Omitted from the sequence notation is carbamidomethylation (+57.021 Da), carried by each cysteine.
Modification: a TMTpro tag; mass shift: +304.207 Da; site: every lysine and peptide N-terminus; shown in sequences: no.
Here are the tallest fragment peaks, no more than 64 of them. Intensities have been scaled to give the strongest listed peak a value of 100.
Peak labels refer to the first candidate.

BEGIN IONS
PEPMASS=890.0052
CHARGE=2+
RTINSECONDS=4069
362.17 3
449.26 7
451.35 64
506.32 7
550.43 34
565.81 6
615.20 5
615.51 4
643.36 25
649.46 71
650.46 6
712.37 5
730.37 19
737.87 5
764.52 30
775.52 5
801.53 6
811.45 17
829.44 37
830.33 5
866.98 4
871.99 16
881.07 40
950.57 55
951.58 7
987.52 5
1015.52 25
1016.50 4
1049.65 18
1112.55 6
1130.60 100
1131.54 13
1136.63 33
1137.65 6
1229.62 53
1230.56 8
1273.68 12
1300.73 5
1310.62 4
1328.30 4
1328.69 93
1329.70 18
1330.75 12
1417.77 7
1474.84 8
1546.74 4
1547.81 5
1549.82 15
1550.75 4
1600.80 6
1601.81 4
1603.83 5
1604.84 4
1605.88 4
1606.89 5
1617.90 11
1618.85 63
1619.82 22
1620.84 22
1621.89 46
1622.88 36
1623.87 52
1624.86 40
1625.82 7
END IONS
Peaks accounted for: 451.35 = y_1 | 550.43 = y_2 | 649.46 = y_3 | 764.52 = y_4 | 950.57 = y_5 | 1049.65 = y_6 | 1136.63 = y_7 | 1273.68 = y_8 | 1330.75 = y_9 | 1417.77 = y_10 | 362.17 = b_1 | 449.26 = b_2 | 506.32 = b_3 | 643.36 = b_4 | 730.37 = b_5 | 829.44 = b_6 | 1015.52 = b_7 | 1130.60 = b_8 | 565.81 = b_8^2 | 1229.62 = b_9 | 1328.69 = b_10 | 712.37 = b_5-H2O | 811.45 = b_6-H2O | 1112.55 = b_8-H2O | 1310.62 = b_10-H2O | 801.53 = a_6 | 987.52 = a_7 | 1300.73 = a_10 | 881.07 = precursor-H2O^2 | 650.46 = y_3 M+1 | 830.33 = b_6 M+1 | 951.58 = y_5 M+1 | 1016.50 = b_7 M+1 | 1131.54 = b_8 M+1 | 1137.65 = y_7 M+1 | 1230.56 = b_9 M+1 | 1329.70 = b_10 M+1
Top candidate: GSGHSVWDVVK (0.99)
Modified residues: only the fixed ones
Calculated monoisotopic mass: 1777.9972 Da
Precursor error: -0.8 ppm
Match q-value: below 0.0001
Residues whose order the peaks leave open: none

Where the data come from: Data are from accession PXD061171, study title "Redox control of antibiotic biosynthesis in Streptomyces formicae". Biological source: Streptomyces formicae. Sample details: material: whole-cell biomass; medium: SFM agar; time: 5 days growth. Proteins were subjected to digestion with trypsin. Measured on Orbitrap Eclipse (CID). Fragment m/z values are accurate only to about 0.5.